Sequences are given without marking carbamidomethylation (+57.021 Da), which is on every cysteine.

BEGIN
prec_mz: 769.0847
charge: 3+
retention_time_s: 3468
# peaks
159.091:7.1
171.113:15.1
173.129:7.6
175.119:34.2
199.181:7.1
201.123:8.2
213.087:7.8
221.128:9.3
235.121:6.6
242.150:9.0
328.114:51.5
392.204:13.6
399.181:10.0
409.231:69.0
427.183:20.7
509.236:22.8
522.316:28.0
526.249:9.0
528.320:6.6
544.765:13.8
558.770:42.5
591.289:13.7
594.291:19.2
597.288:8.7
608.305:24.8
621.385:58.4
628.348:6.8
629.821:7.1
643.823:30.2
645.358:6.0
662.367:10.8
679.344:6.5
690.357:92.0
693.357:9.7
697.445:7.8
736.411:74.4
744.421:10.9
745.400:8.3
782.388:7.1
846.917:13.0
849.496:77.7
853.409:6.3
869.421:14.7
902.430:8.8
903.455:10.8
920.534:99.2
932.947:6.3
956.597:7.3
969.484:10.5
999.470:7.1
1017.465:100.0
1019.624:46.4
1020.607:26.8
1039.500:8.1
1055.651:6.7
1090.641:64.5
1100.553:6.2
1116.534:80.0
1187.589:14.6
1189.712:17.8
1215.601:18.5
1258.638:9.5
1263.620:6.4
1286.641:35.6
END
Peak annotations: y1 (175.12); y3 (409.23); y4 (522.32); y5 (621.39); y6 (736.41); y7 (849.50); y8 (920.53); y10 (1090.64); y11 (1189.71); b5 (591.29); b6 (690.36); b8 (902.43); b9 (1017.47); b9^2 (509.24); b10 (1116.53); b10^2 (558.77); b11 (1215.60); b11^2 (608.31); b12 (1286.64); b12^2 (643.82); b13^2 (693.36); y3-NH3 (392.20); a6 (662.37); a12 (1258.64); int. VA (171.11); int. PD (213.09); int. PH (235.12); int. AVA (242.15); int. PDD (328.11); int. VPDD (427.18); int. PDDVV (526.25); int. PDDVVA (597.29)
Proposed peptide: GRDYVVPDDVVAVALDVLPHR
Probability correct: 0.99
Modifications: none; Theoretical neutral mass: 2304.2226 Da; Error: +4.2 ppm; Matched intensity: 77%; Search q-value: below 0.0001; Species: Frankia alni; Order not shown by the fragments: G1-V5, P7-D8, P19-H20

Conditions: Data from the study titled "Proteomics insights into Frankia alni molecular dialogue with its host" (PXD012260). Species: Frankia alni ACN14a. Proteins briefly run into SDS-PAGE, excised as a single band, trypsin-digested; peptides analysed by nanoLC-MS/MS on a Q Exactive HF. Sample conditions: strain: ACN14a. Proteolytic enzyme: trypsin.